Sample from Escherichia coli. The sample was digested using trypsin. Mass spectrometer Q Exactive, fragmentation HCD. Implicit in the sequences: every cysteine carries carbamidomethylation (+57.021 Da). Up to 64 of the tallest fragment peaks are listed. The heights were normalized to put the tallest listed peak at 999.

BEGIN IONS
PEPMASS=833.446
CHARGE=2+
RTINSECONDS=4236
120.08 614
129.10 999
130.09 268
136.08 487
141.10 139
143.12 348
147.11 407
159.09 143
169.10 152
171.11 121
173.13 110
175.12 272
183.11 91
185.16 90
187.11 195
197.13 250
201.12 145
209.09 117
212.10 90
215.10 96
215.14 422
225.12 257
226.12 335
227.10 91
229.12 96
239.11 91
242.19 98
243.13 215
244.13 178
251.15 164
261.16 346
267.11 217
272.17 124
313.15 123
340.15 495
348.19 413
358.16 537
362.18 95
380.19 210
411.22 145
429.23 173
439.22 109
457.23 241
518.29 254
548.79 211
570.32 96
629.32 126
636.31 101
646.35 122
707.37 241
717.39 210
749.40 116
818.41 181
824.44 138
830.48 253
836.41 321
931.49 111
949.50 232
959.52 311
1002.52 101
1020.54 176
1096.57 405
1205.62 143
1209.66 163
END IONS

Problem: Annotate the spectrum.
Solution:
147.11	y1
261.16	y2
348.19	y3
518.29	y5
646.35	y6
717.39	y7
830.48	y8
959.52	y9
1096.57	y10
548.79	y10++
1209.66	y11
243.13	b2
358.16	b3
457.23	b4
570.32	b5
707.37	b6
836.41	b7
949.50	b8
1020.54	b9
1205.62	b11
129.10	y1-H2O
130.09	y1-NH3
244.13	y2-NH3
629.32	y6-NH3
225.12	b2-H2O
340.15	b3-H2O
439.22	b4-H2O
818.41	b7-H2O
931.49	b8-H2O
1002.52	b9-H2O
215.14	a2
429.23	a4
824.44	parent-H2O++
143.12	internal GL-CO
171.11	internal GL
173.13	internal LS-CO
183.11	internal LS-H2O
187.11	internal DV-CO
201.12	internal LS
215.10	internal DV
229.12	internal LD
239.11	internal HE-CO
251.15	internal LH
267.11	internal HE
380.19	internal LHE

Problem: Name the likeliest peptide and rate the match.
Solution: ELDVLHELAQGLSNK
Certainty: almost certain, 99%
Alternative assignments: nothing close

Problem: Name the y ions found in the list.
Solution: y1, y2, y3, y5, y6, y7, y8, y9, y10 and y11.

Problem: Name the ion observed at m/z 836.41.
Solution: m/z 836.41 is b7: the first 7 residues (ELDVLHE), charge 1+.

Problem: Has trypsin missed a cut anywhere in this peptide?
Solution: Missed sites: 0.

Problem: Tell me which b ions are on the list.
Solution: b2, b3, b4, b5, b6, b7, b8, b9 and b11.